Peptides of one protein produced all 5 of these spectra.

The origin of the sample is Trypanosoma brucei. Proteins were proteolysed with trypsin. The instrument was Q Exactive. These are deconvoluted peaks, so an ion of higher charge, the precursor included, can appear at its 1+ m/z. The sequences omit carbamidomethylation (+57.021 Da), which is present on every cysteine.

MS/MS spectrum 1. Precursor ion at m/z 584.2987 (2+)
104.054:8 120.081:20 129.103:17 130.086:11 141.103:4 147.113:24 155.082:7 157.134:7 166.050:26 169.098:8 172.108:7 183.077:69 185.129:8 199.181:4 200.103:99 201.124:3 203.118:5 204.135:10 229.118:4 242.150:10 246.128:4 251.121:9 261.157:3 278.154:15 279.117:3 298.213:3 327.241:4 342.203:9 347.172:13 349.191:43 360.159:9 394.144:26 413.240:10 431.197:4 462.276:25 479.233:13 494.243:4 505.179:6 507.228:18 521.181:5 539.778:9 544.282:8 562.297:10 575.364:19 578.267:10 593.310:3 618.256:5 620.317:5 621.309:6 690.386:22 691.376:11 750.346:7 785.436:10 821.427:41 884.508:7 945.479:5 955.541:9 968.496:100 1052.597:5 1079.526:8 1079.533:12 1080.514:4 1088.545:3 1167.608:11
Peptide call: AQFMDIIAMK
Match probability: 99%
Identified fragments: 104.054 = imm M | 120.081 = imm F | 129.103 = y1-H2O | 130.086 = y1-NH3 | 147.113 = y1 | 157.134 = internal IA-CO | 172.108 = a2 | 183.077 = b2-NH3 | 185.129 = internal IA | 200.103 = b2 | 201.124 = internal DI-CO | 229.118 = internal DI | 251.121 = internal FM-CO | 278.154 = y2 | 279.117 = internal FM | 298.213 = internal IIA | 342.203 = internal DII | 347.172 = b3 | 349.191 = y3 | 360.159 = internal MDI | 394.144 = internal FMD | 413.240 = internal DIIA | 462.276 = y4 | 507.228 = internal FMDI | 539.778 = y9-H2O²⁺ | 575.364 = y5 | 690.386 = y6 | 821.427 = y7 | 968.496 = y8 | 1079.526 = y9-NH3

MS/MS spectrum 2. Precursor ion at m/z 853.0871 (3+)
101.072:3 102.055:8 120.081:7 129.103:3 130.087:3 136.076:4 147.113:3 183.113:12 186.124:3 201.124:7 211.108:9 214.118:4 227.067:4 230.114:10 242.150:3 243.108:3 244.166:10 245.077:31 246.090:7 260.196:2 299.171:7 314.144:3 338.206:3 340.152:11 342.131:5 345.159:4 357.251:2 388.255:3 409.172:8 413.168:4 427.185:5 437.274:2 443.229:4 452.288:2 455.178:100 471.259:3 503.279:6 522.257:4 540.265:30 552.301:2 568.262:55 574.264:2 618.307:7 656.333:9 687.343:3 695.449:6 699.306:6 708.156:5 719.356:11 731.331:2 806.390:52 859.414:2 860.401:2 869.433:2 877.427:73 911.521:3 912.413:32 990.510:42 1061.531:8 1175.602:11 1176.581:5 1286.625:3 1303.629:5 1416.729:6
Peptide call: [Gln->pyro-Glu]-QVEDIMNVTQIQNALASTDDQIK
Match probability: 99%
Identified fragments: 101.072 = imm Q | 102.055 = imm E | 129.103 = y1-H2O | 130.087 = y1-NH3 | 147.113 = y1 | 183.113 = a2 | 186.124 = internal NV-CO | 201.124 = internal VT | 211.108 = b2 | 214.118 = internal NV | 227.067 = internal ED-H2O | 230.114 = internal TQ | 242.150 = internal QI | 243.108 = internal QN | 245.077 = internal ED | 246.090 = internal MN | 260.196 = y2 | 299.171 = internal NAL | 314.144 = internal QNA | 340.152 = b3 | 345.159 = internal MNV | 388.255 = y3 | 427.185 = a4 | 455.178 = b4 | 471.259 = internal TQIQ | 503.279 = y4 | 540.265 = a5 | 568.262 = b5 | 618.307 = y5 | 699.306 = b6 | 719.356 = y6 | 806.390 = y7 | 859.414 = y8-H2O | 860.401 = y8-NH3 | 877.427 = y8 | 912.413 = b8 | 990.510 = y9 | 1061.531 = y10 | 1175.602 = y11 | 1286.625 = y12-NH3 | 1303.629 = y12 | 1416.729 = y13

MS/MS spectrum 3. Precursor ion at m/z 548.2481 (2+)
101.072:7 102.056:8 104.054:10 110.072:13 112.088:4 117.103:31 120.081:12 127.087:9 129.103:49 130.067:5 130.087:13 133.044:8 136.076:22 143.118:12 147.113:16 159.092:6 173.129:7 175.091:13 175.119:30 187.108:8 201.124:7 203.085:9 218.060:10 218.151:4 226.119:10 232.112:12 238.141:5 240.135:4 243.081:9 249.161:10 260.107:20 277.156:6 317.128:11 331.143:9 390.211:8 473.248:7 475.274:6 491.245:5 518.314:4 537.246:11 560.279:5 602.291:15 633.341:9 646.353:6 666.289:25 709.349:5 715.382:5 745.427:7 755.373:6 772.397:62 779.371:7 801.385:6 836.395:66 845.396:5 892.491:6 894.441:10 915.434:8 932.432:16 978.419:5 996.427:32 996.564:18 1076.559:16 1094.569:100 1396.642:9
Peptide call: VCGLEM[Oxidation]SQR
Match probability: 99%
Identified fragments: 101.072 = imm Q | 102.056 = imm E | 104.054 = imm M | 112.088 = imm R-NH3 | 133.044 = imm C(cam) | 175.119 = y1 | 232.112 = a2 | 260.107 = b2 | 317.128 = b3 | 331.143 = internal CGL | 390.211 = y3 | 473.248 = y4-CH4SO | 537.246 = y4 | 602.291 = y5-CH4SO | 666.289 = y5 | 772.397 = y7-CH4SO | 779.371 = y6 | 836.395 = y7 | 932.432 = y8-CH4SO | 978.419 = y8-H2O | 996.427 = y8

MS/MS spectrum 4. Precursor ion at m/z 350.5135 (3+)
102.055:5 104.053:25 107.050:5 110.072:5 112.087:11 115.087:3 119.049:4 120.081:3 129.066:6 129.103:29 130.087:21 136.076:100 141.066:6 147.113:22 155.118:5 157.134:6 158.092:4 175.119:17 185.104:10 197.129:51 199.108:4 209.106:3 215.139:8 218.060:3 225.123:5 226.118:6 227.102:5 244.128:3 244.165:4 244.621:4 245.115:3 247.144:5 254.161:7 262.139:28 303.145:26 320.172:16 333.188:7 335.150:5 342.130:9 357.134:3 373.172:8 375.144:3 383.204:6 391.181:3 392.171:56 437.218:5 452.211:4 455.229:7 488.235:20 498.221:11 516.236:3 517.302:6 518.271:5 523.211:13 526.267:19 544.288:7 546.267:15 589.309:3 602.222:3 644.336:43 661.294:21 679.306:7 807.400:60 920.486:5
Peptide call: ELYRPEDK
Match probability: 99%
Identified fragments: 102.055 = a1 | 112.087 = imm R-NH3 | 129.103 = y1-H2O | 130.087 = y1-NH3 | 136.076 = imm Y | 147.113 = y1 | 199.108 = internal PE-CO | 215.139 = a2 | 225.123 = b2-H2O | 227.102 = internal PE | 244.128 = y2-H2O | 244.621 = y4²⁺ | 245.115 = y2-NH3 | 254.161 = internal RP | 262.139 = y2 | 320.172 = internal YR | 342.130 = internal PED | 373.172 = y3-H2O | 383.204 = internal RPE | 391.181 = y3 | 452.211 = b7²⁺ | 488.235 = y4 | 544.288 = b4-H2O | 546.267 = internal YRPE | 644.336 = y5 | 807.400 = y6 | 920.486 = y7

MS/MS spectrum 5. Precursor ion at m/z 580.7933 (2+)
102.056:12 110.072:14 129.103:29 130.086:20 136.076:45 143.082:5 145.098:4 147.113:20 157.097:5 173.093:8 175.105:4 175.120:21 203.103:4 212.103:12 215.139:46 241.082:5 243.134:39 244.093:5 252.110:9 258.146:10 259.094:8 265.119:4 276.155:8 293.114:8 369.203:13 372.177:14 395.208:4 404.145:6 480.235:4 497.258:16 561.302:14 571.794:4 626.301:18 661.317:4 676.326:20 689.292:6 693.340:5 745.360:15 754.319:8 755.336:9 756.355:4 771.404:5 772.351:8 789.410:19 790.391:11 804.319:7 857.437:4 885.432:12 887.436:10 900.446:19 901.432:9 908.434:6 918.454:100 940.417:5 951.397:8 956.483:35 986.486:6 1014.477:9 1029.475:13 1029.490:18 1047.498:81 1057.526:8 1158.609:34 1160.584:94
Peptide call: IEEIDREEK
Match probability: 99%
Identified fragments: 102.056 = imm E | 129.103 = y1-H2O | 130.086 = y1-NH3 | 147.113 = y1 | 215.139 = a2 | 241.082 = internal EE-H2O | 243.134 = b2 | 258.146 = y2-H2O | 259.094 = internal EE | 276.155 = y2 | 372.177 = b3 | 395.208 = y6²⁺ | 561.302 = y4 | 571.794 = precursor-H2O²⁺ | 676.326 = y5 | 771.404 = y6-H2O | 789.410 = y6 | 857.437 = a7 | 885.432 = b7 | 900.446 = y7-H2O | 901.432 = y7-NH3 | 918.454 = y7 | 986.486 = a8 | 1014.477 = b8 | 1029.490 = y8-H2O | 1047.498 = y8 | 1160.584 = precursor

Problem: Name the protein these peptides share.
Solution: 73 kDa paraflagellar rod protein (PFRC, Q26789).

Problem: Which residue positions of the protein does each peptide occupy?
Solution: VCGLEMSQR (84-92), ELYRPEDK (93-100), AQFMDIIAMK (101-110), QVEDIMNVTQIQNALASTDDQIK (166-188), IEEIDREEK (348-356).

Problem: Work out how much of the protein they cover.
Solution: 59 of the 595 residues, or 10%.